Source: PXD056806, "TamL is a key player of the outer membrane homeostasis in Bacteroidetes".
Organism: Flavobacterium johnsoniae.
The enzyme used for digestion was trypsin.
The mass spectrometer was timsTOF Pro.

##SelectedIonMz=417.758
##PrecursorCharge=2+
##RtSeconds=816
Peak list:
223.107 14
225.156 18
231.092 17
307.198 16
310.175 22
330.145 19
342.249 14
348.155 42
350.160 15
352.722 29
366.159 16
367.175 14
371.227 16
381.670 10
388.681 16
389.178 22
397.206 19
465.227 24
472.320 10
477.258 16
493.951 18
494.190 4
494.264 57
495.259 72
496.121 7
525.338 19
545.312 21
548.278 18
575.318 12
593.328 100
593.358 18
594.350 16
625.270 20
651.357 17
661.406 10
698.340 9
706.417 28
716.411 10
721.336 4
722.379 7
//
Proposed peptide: KIVPSYK (0.98)
Modified residues: none; Chemical formula: C40H67N9O10; Matched intensity: 38%; Cleavages seen: 5 of 6
Fragment matches:
310.18 → y2
330.15 → int PSY-H2O
348.16 → int PSY
397.21 → y3
494.26 → y4
525.34 → b5
575.32 → y5-H2O
593.33 → y5
706.42 → y6